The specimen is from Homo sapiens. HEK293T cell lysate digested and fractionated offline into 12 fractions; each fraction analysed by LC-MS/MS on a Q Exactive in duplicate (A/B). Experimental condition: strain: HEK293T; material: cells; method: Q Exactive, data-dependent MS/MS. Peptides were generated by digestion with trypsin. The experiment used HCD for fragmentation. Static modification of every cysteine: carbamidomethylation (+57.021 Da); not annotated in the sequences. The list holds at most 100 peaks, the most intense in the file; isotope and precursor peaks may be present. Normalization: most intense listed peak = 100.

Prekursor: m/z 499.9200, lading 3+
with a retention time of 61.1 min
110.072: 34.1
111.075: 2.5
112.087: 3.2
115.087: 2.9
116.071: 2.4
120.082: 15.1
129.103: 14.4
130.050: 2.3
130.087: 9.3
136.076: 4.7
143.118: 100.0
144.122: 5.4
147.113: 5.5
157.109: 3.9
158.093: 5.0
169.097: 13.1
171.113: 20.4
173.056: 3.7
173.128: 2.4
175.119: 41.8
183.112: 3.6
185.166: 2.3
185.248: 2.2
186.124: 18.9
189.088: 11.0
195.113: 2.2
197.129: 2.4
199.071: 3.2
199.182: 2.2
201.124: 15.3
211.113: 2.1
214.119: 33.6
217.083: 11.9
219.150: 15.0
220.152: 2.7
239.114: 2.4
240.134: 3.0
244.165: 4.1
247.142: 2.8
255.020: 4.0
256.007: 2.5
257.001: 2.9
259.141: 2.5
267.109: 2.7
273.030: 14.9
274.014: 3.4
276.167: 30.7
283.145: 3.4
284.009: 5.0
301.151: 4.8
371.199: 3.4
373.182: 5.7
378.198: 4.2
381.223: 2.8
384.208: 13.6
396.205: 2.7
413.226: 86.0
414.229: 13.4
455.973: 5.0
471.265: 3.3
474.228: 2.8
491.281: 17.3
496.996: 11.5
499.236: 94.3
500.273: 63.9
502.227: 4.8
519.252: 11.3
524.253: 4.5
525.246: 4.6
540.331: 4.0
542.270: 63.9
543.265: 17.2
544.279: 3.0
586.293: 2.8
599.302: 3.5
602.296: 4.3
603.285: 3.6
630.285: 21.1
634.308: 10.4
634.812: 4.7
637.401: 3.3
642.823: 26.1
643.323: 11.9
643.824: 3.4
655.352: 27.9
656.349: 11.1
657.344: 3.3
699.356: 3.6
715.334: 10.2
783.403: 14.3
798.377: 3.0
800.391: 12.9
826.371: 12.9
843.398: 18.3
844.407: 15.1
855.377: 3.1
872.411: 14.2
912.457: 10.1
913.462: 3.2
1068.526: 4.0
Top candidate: (carb)-GLSEREQLEHTR
Reliability: 99%
Mods: carbamylation on the N-terminus | Monoisotopic mass: 1496.7332 Da | Explained intensity: 51% | Taxon: Homo sapiens | Neutral mass: 1496.738 Da | Residues whose order the peaks leave open: E4-R5
Annotated peaks: y1 (175.119); y2 (276.167); y3 (413.226); y4 (542.270); y5 (655.352); y6 (783.403); y7 (912.457); y9^2+ (599.302); y10^2+ (642.823); y11^2+ (699.356); b2 (214.119); b3 (301.151); b5 (586.293); b6 (715.334); b7 (843.398); b9^2+ (543.265); y1-H2O (157.109); y1-NH3 (158.093); y2-NH3 (259.141); y3-NH3 (396.205); y4-H2O (524.253); y4-NH3 (525.246); y10-NH3^2+ (634.308); b3-H2O (283.145); b7-NH3 (826.371); b10-NH3^2+ (603.285); a2 (186.124); internal LS-CO (173.128); internal LS-H2O (183.112); internal SE-CO (189.088); internal SE-H2O (199.071); internal LS (201.124); internal SE (217.083); internal HT (239.114); internal EH (267.109); internal SER (373.182); internal SERE (502.227); immonium H (110.072); immonium R-NH3 (112.087); immonium H isotope (111.075); y3 isotope (414.229); y10-NH3^2+ isotope (634.812); y10^2+ isotope (643.323); y10^2+ 2nd isotope (643.824); b7 isotope (844.407); y7 isotope (913.462)